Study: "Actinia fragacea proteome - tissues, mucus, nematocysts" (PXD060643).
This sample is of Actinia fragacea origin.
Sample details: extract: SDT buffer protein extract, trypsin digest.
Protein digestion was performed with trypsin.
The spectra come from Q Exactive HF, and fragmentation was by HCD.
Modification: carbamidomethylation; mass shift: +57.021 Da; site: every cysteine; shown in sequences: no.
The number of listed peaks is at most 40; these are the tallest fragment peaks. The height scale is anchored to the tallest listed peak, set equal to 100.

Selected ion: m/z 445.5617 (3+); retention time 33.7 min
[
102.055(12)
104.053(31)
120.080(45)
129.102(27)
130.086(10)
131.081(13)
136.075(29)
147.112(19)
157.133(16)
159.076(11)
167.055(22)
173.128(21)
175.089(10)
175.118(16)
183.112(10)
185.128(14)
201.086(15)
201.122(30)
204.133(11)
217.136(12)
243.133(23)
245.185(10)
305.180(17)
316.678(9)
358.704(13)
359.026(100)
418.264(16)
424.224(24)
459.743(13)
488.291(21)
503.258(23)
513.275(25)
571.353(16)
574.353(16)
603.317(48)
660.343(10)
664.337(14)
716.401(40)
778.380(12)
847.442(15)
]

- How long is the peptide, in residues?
  Residues: 12.

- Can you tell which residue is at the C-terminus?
  That is arginine (R).

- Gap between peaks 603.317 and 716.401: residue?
  The step is 113.084; leucine or isoleucine (L/I) has residue mass 113.084 and matches it.

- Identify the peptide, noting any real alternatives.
  ESLSAMLDANKR (0.99)

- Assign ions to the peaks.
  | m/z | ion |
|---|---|
| 603.317 | y(5) |
| 716.401 | y(6) |
| 104.053 | imm. M |
| 424.224 | y(7) 2+ |
| 503.258 | y(9) 2+ |
| 488.291 | y(4) |
| 175.118 | y(1) |
| 847.442 | y(7) |
| 358.704 | y(6) 2+ |
| 459.743 | y(8) 2+ |
| 102.055 | a(1) |